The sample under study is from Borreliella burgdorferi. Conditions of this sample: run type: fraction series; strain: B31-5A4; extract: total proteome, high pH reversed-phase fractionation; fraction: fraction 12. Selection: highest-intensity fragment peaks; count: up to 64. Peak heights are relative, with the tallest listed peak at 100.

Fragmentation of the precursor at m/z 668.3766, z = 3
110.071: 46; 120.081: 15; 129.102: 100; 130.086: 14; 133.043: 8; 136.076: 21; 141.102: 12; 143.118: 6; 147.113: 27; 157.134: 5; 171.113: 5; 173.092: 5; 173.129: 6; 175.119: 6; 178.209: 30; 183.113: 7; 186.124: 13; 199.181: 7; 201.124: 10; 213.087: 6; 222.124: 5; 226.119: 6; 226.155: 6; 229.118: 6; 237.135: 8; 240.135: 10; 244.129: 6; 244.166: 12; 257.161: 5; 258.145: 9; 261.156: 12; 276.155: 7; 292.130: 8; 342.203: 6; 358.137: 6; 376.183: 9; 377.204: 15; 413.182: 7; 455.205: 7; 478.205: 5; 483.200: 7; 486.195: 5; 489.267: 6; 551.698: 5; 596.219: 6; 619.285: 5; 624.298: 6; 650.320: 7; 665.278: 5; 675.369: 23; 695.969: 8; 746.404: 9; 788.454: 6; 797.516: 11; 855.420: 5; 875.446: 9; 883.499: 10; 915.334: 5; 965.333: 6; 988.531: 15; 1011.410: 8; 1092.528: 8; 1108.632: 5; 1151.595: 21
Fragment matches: none
Rank 1: no reliable match
Measured neutral mass: 2002.108 Da